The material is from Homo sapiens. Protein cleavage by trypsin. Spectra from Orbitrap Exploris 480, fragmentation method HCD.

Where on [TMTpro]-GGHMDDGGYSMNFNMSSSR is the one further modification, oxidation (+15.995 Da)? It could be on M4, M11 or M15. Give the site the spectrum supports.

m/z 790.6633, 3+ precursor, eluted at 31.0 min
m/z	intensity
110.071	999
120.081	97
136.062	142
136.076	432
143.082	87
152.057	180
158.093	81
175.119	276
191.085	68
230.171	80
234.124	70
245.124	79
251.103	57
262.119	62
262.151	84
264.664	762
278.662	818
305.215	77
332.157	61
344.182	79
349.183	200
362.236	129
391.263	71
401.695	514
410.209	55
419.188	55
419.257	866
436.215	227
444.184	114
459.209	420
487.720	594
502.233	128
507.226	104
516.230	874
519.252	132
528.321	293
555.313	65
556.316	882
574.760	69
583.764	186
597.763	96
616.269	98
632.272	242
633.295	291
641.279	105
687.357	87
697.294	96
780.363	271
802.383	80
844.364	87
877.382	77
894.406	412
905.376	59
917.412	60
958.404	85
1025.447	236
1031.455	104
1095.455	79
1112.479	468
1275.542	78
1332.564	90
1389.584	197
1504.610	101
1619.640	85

The signal assigned to y6 at 697.294, y7 at 844.364 and y8 at 958.404 is compatible with M15 and not with M11. Compatible with b5^2+ at 401.695, b7^2+ at 487.720 and b8^2+ at 516.230: M15. Not compatible: M4. The modification lies on M15, hence [TMTpro]-GGHMDDGGYSMNFNM[Oxidation]SSSR.

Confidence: 99%
Fragment ions: H immonium = 110.07, F immonium = 120.08, Y immonium = 136.08, y1-NH3 = 158.09, y1 = 175.12, int NF-CO = 234.12, y2-NH3 = 245.12, int YS = 251.10, int NF = 262.12, y2 = 262.15, b3^2+ = 278.66, cleaved tag = 305.22, y3-NH3 = 332.16, b4^2+ = 344.18, y3 = 349.18, b1 = 362.24, a2 = 391.26, b5^2+ = 401.70, y4-NH3 = 419.19, b2 = 419.26, y4 = 436.22, b6^2+ = 459.21, b7^2+ = 487.72, b8-H2O^2+ = 507.23, b8^2+ = 516.23, y5-CH4SO = 519.25, a3 = 528.32, b3 = 556.32, b9^2+ = 597.76, b10-H2O^2+ = 632.27, y6-CH4SO = 633.30, b10^2+ = 641.28, b4 = 687.36, y6 = 697.29, y7-CH4SO = 780.36, b5 = 802.38, y7 = 844.36, y8-CH4SO = 894.41, b6 = 917.41, y8 = 958.40, y9-CH4SO = 1025.45, b8 = 1031.46, y10-CH4SO = 1112.48, y11-CH4SO = 1275.54, y12-CH4SO = 1332.56, y13-CH4SO = 1389.58, y14-CH4SO = 1504.61, y15-CH4SO = 1619.64